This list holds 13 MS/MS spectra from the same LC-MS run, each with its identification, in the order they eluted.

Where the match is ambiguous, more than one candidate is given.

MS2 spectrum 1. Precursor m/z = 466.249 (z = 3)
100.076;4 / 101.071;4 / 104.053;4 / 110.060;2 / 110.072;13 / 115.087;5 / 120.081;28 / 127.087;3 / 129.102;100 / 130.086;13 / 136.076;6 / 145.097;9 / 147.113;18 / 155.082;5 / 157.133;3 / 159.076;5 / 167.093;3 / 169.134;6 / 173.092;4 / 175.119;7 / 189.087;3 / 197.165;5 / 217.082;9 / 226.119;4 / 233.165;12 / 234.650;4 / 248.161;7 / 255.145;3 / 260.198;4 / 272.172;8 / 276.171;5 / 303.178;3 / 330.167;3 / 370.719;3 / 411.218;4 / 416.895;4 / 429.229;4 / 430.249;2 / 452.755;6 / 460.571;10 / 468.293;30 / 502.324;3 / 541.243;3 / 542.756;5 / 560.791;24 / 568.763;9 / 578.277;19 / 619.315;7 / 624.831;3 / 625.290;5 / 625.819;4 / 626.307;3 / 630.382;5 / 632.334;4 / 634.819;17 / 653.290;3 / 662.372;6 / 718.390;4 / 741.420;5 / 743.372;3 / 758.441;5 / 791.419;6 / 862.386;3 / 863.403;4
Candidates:
1) KLASAERDFMTK (0.85)
2) FKSELEGHPVPR isolated at M+1 (0.10)
More than one peptide fits the precursor and some of the fragments.
Molecular formula: C60H101N17O19S
Matched intensity: 43%
Neutral mass: 1395.725 Da
Peak identities under the best match: 129.102 is y(1)-H2O; 120.081 is imm F; 578.277 is y(10)^2+; 147.113 is y(1); 634.819 is y(11)^2+; 130.086 is y(1)-NH3; 460.571 is p-NH3^3+; 248.161 is y(2); 542.756 is y(9)^2+; 104.053 is imm M; 625.819 is b(11)^2+; 626.307 is y(11)-NH3^2+

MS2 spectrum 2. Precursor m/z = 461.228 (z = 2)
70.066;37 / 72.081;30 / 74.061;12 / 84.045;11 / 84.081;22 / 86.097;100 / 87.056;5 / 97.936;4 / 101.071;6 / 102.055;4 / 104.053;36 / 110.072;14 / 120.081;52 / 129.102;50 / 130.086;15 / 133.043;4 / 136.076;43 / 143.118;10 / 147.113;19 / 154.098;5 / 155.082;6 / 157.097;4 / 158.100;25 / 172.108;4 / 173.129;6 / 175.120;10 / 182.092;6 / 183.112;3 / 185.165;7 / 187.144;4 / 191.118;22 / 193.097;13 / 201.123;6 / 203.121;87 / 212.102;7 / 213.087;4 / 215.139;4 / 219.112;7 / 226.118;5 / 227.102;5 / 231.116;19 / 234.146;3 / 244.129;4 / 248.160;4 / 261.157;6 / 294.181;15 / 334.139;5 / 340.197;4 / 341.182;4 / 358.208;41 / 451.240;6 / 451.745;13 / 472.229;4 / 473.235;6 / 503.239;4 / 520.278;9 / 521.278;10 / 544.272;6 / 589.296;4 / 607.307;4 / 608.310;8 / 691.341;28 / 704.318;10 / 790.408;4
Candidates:
1) MVFADPNK (0.99)
Molecular formula: C41H64N10O12S
Matched intensity: 56%
Neutral mass: 920.441 Da
Peak identities: 203.121 is a(2); 120.081 is imm F; 129.102 is y(1)-H2O; 358.208 is y(3); 70.066 is imm P; 104.053 is imm M; 72.081 is imm V; 691.341 is y(6); 191.118 is int FA-CO; 84.081 is imm K-NH3; 147.113 is y(1); 231.116 is b(2); 130.086 is y(1)-NH3; 212.102 is int PN; 219.112 is int FA; 261.157 is y(2); 544.272 is y(5); 473.235 is y(4); 334.139 is int FAD; 87.056 is imm N; 244.129 is y(2)-NH3; 341.182 is y(3)-NH3; 790.408 is y(7); 213.087 is int DP; 340.197 is y(3)-H2O

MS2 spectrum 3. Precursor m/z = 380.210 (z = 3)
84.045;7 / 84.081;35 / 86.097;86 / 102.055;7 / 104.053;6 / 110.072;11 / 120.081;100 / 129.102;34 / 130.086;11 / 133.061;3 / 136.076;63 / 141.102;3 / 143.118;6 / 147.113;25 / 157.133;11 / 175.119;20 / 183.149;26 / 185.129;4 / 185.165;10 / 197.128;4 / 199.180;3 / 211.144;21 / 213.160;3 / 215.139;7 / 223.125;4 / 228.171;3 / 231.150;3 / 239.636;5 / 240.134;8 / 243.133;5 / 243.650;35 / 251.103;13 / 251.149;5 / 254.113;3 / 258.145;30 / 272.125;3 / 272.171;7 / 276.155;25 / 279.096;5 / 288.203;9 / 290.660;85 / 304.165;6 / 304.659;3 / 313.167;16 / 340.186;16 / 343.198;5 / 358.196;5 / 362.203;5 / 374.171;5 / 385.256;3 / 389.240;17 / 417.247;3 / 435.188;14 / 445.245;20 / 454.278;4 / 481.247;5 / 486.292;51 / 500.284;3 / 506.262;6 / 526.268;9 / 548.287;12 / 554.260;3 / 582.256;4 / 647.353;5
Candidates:
1) VKDYFPLEK (0.99)
Molecular formula: C55H83N11O15
Matched intensity: 63%
Neutral mass: 1137.608 Da
Peak identities: 120.081 is imm F; 86.097 is imm L/I; 136.076 is imm Y; 486.292 is y(4); 84.081 is imm K-NH3; 243.650 is y(4)^2+; 129.102 is y(1)-H2O; 258.145 is y(2)-H2O; 147.113 is y(1); 276.155 is y(2); 211.144 is b(2)-NH3; 389.240 is y(3); 340.186 is int PLE; 251.103 is int DY-CO; 130.086 is y(1)-NH3; 84.045 is imm E-H2O; 102.055 is imm E; 215.139 is int LE-CO; 506.262 is b(4); 279.096 is int DY; 343.198 is b(3); 243.133 is int LE; 554.260 is int KDYF; 228.171 is b(2)

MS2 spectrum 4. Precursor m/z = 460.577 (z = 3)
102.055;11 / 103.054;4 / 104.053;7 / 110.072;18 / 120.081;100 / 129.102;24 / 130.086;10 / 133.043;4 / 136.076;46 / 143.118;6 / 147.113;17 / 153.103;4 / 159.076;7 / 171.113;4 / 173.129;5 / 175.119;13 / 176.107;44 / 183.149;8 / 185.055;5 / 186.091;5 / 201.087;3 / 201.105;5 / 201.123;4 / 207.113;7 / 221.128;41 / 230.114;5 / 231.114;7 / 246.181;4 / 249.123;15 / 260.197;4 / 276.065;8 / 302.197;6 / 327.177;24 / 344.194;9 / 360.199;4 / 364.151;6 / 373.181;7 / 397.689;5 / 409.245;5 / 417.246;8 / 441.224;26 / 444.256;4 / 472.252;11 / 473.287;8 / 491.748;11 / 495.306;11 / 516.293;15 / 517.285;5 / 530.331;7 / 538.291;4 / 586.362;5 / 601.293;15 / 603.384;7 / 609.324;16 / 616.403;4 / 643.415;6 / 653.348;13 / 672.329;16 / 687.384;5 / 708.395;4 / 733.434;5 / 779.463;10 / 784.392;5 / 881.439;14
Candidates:
1) RDTVEAVAEYVK (0.99)
Molecular formula: C60H98N16O21
Matched intensity: 27%
Neutral mass: 1378.709 Da
Peak identities: 136.076 is imm Y; 129.102 is y(1)-H2O; 147.113 is y(1); 609.324 is y(5); 672.329 is b(6); 601.293 is b(5); 102.055 is imm E; 472.252 is b(4); 130.086 is y(1)-NH3; 373.181 is b(3); 364.151 is int AEY; 409.245 is y(3); 444.256 is a(4); 246.181 is y(2); 708.395 is y(6); 538.291 is y(4)
Further peaks fit a co-eluting peptide: FTFTPMHGVGQR (3+, m/z 459.90): 175.119 is y(1); 249.123 is b(2); 360.199 is y(3); 653.348 is y(6); 784.392 is y(7); 881.439 is y(8)

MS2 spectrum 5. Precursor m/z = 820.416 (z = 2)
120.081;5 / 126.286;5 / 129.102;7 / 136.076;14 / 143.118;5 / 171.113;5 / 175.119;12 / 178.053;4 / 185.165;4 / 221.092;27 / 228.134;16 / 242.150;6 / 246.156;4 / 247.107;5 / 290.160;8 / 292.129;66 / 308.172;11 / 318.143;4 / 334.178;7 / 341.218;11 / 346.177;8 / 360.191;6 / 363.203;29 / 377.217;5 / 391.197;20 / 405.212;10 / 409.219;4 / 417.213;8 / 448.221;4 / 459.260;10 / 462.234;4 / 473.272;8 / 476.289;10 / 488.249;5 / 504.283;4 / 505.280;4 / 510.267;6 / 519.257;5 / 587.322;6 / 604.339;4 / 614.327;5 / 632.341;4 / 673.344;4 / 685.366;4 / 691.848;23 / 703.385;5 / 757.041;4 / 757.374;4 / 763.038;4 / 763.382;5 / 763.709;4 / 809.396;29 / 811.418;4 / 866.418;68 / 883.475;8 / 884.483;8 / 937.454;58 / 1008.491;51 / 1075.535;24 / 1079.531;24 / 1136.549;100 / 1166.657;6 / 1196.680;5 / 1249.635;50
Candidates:
1) YGAVLGAAAGPAMTYAR (0.99)
Molecular formula: C73H114N20O21S
Matched intensity: 72%
Neutral mass: 1638.817 Da
Peak identities: 1136.549 is y(12); 866.418 is y(8); 292.129 is b(3); 937.454 is y(9); 1008.491 is y(10); 1249.635 is y(13); 809.396 is y(7); 363.203 is a(4); 221.092 is b(2); 1079.531 is y(11); 391.197 is b(4); 228.134 is int GAV; 136.076 is imm Y; 175.119 is y(1); 341.218 is int GAVL; 476.289 is a(5); 242.150 is int LGA; 510.267 is y(4); 614.327 is b(7)-H2O; 171.113 is int AV; 143.118 is int AV-CO; 504.283 is b(5); 632.341 is b(7); 409.219 is y(3); 811.418 is p-H2O^2+; 246.156 is y(2); 685.366 is b(8)-H2O

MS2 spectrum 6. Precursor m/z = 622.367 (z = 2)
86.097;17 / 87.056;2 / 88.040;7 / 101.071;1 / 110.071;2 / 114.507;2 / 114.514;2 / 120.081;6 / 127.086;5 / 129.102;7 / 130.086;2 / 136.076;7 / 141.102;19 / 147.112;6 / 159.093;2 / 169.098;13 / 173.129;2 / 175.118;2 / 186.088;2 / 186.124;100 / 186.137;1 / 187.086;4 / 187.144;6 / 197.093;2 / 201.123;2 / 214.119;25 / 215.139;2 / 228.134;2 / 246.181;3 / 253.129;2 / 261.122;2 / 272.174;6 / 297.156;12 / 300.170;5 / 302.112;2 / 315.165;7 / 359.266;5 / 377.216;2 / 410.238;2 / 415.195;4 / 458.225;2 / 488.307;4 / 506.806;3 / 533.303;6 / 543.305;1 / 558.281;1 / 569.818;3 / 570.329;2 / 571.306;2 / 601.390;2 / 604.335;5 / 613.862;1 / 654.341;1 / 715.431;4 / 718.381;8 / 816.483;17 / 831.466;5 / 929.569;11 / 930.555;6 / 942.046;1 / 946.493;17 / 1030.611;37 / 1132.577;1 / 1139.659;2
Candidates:
1) NVTLTNIELVK (0.99)
Molecular formula: C55H98N14O18
Matched intensity: 64%
Neutral mass: 1242.719 Da
Peak identities: 186.124 is a(2); 1030.611 is y(9); 214.119 is b(2); 86.097 is imm L/I; 816.483 is y(7); 297.156 is b(3)-H2O; 929.569 is y(8); 129.102 is y(1)-H2O; 315.165 is b(3); 147.112 is y(1); 187.144 is int TL-CO; 359.266 is y(3); 488.307 is y(4); 715.431 is y(6); 506.806 is y(9)-H2O^2+; 246.181 is y(2); 228.134 is int NI; 201.123 is int VT; 215.139 is int TL; 130.086 is y(1)-NH3; 458.225 is int TNIE; 601.390 is y(5); 87.056 is a(1); 410.238 is b(4)-H2O; 197.093 is b(2)-NH3; 173.129 is int VT-CO

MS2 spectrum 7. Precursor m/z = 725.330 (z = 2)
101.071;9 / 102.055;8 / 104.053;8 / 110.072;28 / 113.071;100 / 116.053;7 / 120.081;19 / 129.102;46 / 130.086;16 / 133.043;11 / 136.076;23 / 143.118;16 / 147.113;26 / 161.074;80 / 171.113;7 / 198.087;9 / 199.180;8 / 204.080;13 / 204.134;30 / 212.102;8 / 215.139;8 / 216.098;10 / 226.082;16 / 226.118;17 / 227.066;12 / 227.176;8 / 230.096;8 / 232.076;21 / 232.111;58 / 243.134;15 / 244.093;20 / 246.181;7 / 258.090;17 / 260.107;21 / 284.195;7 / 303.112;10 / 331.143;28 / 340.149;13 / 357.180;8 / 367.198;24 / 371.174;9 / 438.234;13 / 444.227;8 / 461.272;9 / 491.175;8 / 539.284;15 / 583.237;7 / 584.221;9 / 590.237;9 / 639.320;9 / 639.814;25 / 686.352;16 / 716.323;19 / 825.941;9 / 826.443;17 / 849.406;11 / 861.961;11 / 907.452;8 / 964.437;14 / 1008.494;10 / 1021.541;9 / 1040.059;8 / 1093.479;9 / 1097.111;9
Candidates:
1) QDLEDYFTAYGK (0.99)
Molecular formula: C66H92N14O23
Matched intensity: 37%
Neutral mass: 1448.645 Da
Peak identities: 129.102 is y(1)-H2O; 204.134 is y(2); 147.113 is y(1); 367.198 is y(3); 136.076 is imm Y; 244.093 is b(2); 120.081 is imm F; 716.323 is p-H2O^2+; 130.086 is y(1)-NH3; 686.352 is y(6); 226.082 is b(2)-H2O; 539.284 is y(5); 964.437 is y(8); 438.234 is y(4); 340.149 is b(3)-NH3; 227.066 is b(2)-NH3; 849.406 is y(7); 216.098 is a(2); 584.221 is b(5)-NH3; 101.071 is a(1); 1093.479 is y(9); 102.055 is imm E; 357.180 is b(3); 583.237 is b(5)-H2O

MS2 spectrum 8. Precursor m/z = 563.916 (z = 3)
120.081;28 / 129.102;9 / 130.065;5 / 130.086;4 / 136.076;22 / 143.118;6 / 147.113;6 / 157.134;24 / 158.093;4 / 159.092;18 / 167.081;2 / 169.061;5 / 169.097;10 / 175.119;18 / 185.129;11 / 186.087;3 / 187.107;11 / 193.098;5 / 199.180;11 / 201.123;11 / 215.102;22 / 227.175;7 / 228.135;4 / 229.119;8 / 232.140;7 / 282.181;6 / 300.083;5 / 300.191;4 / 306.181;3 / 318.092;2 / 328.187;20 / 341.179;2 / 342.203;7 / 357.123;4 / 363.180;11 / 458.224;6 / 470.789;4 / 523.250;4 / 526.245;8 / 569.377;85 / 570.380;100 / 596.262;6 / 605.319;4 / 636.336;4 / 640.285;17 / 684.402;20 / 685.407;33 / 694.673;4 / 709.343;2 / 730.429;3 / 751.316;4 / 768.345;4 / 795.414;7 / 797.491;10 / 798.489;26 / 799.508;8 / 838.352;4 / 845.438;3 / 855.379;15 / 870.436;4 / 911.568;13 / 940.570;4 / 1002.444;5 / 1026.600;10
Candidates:
1) ALDSDWFSQNYMGR (0.99)
Molecular formula: C74H104N20O24S
Matched intensity: 28%
Neutral mass: 1688.726 Da
Peak identities: 120.081 is imm F; 157.134 is a(2); 136.076 is imm Y; 159.092 is imm W; 175.119 is y(1); 640.285 is y(5); 855.379 is y(7); 363.180 is y(3); 185.129 is b(2); 526.245 is y(4); 232.140 is y(2); 1002.444 is y(8); 300.083 is int DSD-H2O; 768.345 is y(6); 838.352 is y(7)-NH3; 751.316 is y(6)-NH3; 158.093 is y(1)-NH3; 318.092 is int DSD

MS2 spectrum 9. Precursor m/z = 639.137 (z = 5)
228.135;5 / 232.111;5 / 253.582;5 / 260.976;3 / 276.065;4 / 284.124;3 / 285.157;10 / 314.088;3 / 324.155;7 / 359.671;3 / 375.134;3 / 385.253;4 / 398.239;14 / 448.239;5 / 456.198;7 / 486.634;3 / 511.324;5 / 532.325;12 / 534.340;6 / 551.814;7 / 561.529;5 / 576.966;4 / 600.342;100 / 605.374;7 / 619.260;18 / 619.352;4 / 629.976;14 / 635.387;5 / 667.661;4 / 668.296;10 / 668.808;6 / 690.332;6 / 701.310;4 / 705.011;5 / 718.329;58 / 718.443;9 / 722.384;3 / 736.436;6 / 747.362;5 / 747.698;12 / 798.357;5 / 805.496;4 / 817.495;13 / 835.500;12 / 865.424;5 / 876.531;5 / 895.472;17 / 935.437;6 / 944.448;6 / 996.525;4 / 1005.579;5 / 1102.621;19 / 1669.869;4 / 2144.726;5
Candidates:
1) VTLAHLTVVQELC(cam)DM(ox)DLLKTPEHFPIR (0.90)
Molecular formula: C142H231N37O42S2
Matched intensity: 22%
Neutral mass: 3190.649 Da
Peak identities: 895.472 is y(7); 629.976 is y(15)^3+; 817.495 is b(8)-H2O; 835.500 is b(8); 532.325 is y(4); 944.448 is y(15)^2+; 736.436 is b(7); 935.437 is y(15)-H2O^2+; 448.239 is y(7)^2+; 635.387 is b(6); 385.253 is y(3); 667.661 is y(16)^3+; 619.352 is y(10)^2+; 996.525 is y(8)

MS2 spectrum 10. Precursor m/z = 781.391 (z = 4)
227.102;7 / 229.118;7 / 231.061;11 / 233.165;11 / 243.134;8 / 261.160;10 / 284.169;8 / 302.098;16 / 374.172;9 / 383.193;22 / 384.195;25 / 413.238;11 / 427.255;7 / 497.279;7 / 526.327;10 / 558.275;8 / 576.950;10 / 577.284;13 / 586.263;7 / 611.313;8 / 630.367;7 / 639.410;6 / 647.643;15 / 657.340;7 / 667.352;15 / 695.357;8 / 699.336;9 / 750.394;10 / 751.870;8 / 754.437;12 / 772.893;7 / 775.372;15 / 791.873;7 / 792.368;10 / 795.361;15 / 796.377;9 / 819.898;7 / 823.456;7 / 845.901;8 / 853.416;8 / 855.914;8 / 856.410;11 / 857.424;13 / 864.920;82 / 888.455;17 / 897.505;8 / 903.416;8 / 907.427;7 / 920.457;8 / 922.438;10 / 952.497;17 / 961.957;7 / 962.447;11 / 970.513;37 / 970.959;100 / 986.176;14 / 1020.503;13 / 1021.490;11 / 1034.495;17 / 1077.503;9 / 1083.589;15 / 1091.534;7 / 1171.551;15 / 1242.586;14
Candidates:
1) GALEILDEEIVPDPEFIAHNGSTVEYHK (0.90)
Molecular formula: C140H212N34O47
Matched intensity: 51%
Neutral mass: 3121.535 Da
Peak identities: 970.959 is y(17)^2+; 864.920 is y(15)^2+; 1034.495 is y(9); 1171.551 is y(10); 647.643 is y(17)^3+; 1242.586 is y(11); 577.284 is y(10)-H2O^2+; 1020.503 is y(18)^2+; 962.447 is y(17)-NH3^2+; 233.165 is int FI-CO; 856.410 is y(15)-NH3^2+; 576.950 is y(15)^3+; 922.438 is y(16)^2+; 261.160 is int FI; 374.172 is int PEF; 699.336 is int PDPEFI; 284.169 is y(2); 920.457 is y(8); 903.416 is y(8)-NH3; 558.275 is y(4)-H2O; 751.870 is y(13)^2+; 855.914 is y(15)-H2O^2+; 243.134 is int LE; 229.118 is int LD; 227.102 is int PE; 961.957 is y(17)-H2O^2+; 427.255 is int ALEI; 657.340 is y(5)-H2O

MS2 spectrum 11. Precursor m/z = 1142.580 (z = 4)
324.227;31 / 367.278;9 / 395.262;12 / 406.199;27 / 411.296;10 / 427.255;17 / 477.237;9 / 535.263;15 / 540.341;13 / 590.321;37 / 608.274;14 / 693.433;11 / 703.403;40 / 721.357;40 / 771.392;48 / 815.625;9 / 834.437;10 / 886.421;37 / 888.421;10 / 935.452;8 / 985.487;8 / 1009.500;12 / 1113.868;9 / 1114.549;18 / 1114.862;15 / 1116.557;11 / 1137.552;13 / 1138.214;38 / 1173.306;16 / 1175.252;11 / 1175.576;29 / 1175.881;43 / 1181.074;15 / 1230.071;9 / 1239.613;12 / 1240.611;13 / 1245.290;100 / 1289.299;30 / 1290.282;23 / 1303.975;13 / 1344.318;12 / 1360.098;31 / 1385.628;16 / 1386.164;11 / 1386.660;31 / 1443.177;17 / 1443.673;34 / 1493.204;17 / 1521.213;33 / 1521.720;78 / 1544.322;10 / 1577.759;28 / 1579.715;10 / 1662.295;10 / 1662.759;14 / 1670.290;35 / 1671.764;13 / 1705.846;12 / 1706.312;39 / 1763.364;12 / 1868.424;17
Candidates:
1) LAIIEYMPLLAGQLGVDFFDEKLNTLC(cam)MSWLVDHVC(cam)SIR (0.90)
Molecular formula: C207H324N50O58S4
Matched intensity: 54%
Neutral mass: 4566.291 Da
Peak identities: 1245.290 is y(32)^3+; 1521.720 is y(25)^2+ iso1; 771.392 is y(6); 703.403 is b(6); 886.421 is y(7); 1670.290 is y(28)^2+; 1443.673 is y(23)^2+ iso1; 1521.213 is y(25)^2+; 324.227 is int PLL; 1175.576 is y(30)^3+ iso1; 1577.759 is y(26)^2+; 406.199 is int IEY; 427.255 is int AIIE; 1443.177 is y(23)^2+; 535.263 is y(4); 1181.074 is y(19)^2+; 1662.759 is y(13); 1137.552 is y(29)^3+; 540.341 is b(5); 395.262 is int PLLA; 1116.557 is y(18)^2+; 1175.252 is y(30)^3+; 834.437 is b(7); 888.421 is y(14)^2+; 411.296 is b(4); 1113.868 is y(28)^3+; 1230.071 is y(20)-NH3^2+; 985.487 is y(8)

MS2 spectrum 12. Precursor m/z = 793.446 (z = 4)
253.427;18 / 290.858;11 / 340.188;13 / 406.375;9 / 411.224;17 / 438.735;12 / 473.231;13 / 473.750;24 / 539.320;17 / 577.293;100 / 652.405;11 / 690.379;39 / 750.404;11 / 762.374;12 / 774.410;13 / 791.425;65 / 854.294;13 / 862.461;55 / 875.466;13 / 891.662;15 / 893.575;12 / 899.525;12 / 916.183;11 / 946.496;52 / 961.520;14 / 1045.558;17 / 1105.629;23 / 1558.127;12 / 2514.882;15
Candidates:
1) EHLGDPLLAVLESAILKPIEAVATLSQNTK (0.90)
Molecular formula: C142H240N36O45
Matched intensity: 73%
Neutral mass: 3169.755 Da
Peak identities: 577.293 is y(5); 791.425 is y(7); 862.461 is y(8); 946.496 is b(9); 690.379 is y(6); 473.750 is b(9)^2+; 1105.629 is b(21)^2+; 1045.558 is b(10); 411.224 is int PIEA; 961.520 is y(9); 875.466 is b(8); 774.410 is y(7)-NH3; 473.231 is y(4)-NH3; 340.188 is int PIE; 762.374 is b(7)

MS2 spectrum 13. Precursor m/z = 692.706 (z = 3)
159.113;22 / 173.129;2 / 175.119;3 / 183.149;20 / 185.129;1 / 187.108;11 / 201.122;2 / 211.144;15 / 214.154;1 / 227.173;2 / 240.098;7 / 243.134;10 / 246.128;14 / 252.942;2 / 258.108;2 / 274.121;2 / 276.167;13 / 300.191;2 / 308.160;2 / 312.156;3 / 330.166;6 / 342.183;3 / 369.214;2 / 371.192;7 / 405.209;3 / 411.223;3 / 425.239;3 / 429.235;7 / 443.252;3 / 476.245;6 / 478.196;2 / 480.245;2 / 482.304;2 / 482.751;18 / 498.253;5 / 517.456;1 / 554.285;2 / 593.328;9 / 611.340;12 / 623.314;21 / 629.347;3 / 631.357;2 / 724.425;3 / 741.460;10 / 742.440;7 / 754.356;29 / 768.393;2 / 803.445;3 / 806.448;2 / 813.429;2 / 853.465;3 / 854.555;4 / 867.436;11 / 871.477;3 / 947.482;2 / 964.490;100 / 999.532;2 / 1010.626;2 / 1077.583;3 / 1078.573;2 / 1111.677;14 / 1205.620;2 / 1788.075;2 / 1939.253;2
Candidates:
1) SVIESLLEQIPLMFAETR (0.99)
Molecular formula: C93H154N22O29S
Matched intensity: 80%
Neutral mass: 2075.096 Da
Peak identities: 964.490 is y(8); 754.356 is y(6); 159.113 is a(2); 623.314 is y(5); 183.149 is int IP-CO; 482.751 is y(8)^2+; 211.144 is int IP; 276.167 is y(2); 611.340 is b(6)-H2O; 867.436 is y(7); 187.108 is b(2); 243.134 is int IE; 371.192 is int LEQ; 742.440 is b(7); 429.235 is b(4); 240.098 is int EQ-H2O; 476.245 is y(4); 330.166 is int IES; 498.253 is b(5)-H2O; 342.183 is int PLM; 312.156 is y(5)^2+; 871.477 is b(8); 1077.583 is y(9); 443.252 is int IESL; 175.119 is y(1); 724.425 is b(7)-H2O; 629.347 is b(6); 405.209 is y(3); 853.465 is b(8)-H2O; 411.223 is b(4)-H2O; 173.129 is int SL-CO; 258.108 is int EQ; 999.532 is b(9); 300.191 is b(3); 947.482 is y(8)-NH3; 201.122 is int SL; 1205.620 is y(10)

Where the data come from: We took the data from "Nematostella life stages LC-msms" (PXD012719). Sample: Nematostella vectensis. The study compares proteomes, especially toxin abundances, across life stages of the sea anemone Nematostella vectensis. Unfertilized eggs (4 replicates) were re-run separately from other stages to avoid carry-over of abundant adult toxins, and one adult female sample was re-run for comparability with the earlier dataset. Proteins were digested with trypsin. Spectra were acquired by HCD fragmentation; the instrument was Q Exactive.